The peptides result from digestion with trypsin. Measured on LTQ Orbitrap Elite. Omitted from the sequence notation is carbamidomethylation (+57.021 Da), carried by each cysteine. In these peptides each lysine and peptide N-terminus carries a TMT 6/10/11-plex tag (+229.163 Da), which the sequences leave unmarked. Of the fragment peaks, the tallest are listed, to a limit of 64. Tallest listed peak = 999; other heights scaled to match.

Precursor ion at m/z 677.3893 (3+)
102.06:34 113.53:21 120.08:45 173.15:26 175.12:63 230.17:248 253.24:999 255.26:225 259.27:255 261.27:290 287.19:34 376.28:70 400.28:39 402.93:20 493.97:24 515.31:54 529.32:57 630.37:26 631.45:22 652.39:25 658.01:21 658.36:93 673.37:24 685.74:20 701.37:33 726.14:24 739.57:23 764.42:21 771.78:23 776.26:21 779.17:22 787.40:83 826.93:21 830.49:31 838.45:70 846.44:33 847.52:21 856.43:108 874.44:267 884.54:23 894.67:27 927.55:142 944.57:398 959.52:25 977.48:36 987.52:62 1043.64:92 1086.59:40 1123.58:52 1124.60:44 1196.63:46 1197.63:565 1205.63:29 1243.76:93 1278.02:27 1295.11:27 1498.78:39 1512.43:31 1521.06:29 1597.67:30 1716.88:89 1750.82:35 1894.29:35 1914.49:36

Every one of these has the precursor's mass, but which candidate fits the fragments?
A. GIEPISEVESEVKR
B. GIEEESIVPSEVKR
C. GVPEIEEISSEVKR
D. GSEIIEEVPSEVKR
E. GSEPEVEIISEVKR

Option B.

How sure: very strong
Ion assignments: Imm-E = 102.06 | y1 = 175.12 | tag ion = 230.17 | b1 = 287.19 | b2 = 400.28 | b3 = 529.32 | a4 = 630.37 | y3 = 631.45 | b4 = 658.36 | b5 = 787.40 | y5-NH3 = 830.49 | a6 = 846.44 | y5 = 847.52 | b6-H2O = 856.43 | b6 = 874.44 | y6-NH3 = 927.55 | y6 = 944.57 | a7 = 959.52 | b7 = 987.52 | y7 = 1043.64 | b8 = 1086.59 | y9 = 1243.76 | b12 = 1498.78